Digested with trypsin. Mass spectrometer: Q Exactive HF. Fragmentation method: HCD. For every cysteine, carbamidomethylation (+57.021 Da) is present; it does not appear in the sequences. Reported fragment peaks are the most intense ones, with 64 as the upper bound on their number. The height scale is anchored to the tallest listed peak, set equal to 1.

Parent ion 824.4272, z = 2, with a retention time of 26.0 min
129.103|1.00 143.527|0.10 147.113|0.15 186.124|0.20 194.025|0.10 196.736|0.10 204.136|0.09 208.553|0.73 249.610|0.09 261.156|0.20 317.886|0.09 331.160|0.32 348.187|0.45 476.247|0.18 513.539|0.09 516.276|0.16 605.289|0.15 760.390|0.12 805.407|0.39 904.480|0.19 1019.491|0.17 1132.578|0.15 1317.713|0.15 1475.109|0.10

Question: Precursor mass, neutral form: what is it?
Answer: The calculation (m/z − 1.00728) × 2 returns 1646.840 Da.

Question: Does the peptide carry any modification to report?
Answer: No, there is none to report.

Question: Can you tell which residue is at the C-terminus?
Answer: Residue: lysine (K).

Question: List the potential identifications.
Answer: KSDGKIDVSIEGASGGK (confident)

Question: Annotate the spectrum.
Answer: y(1) 147.113, y(2) 204.136, y(3) 261.156, y(4) 348.187, y(6) 476.247, y(7) 605.289, y(9) 805.407, y(10) 904.480, y(11) 1019.491, y(12) 1132.578, y(14) 1317.713, y(16)^2 760.390, b(3) 331.160, b(5) 516.276, y(1)-H2O 129.103, y(2)-H2O 186.124

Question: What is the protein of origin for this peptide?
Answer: Dihydrolipoyl dehydrogenase (DLD, A0ABI7X6D9), residues 284 to 300.

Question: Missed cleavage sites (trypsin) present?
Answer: Total missed: 2 (after K1 and K5).